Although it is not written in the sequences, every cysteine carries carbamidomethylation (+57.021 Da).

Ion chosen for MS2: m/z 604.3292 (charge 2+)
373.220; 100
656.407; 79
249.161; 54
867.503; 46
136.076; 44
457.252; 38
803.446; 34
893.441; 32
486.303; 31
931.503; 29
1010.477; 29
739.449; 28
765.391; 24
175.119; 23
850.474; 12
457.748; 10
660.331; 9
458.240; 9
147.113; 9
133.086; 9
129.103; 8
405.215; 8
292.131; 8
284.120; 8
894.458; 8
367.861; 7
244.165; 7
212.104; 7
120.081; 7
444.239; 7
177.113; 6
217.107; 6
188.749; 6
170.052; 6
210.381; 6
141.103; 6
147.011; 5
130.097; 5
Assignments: y1 at 175.119, y3 at 373.220, y4 at 486.303, y6 at 656.407, y7 at 803.446, y8 at 931.503, b3 at 405.215, y7-CH4SO at 739.449, y8-CH4SO at 867.503, y8-H2O(2+) at 457.252, y8-NH3(2+) at 457.748, a2 at 249.161, internal YQ at 292.131, imm Y at 136.076
Sequences that fit:
- LYQM[Oxidation]GLIPTR (99%)
Precursor error: +0.6 ppm; Intensity explained: 69%; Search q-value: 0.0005; Observed mass: 1206.644 Da

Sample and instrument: Organisms in this study: Spodoptera frugiperda and Trichoplusia ni. Proteolysis was carried out with trypsin. Where isotope peaks gave a fragment's charge, it was converted to its singly charged m/z.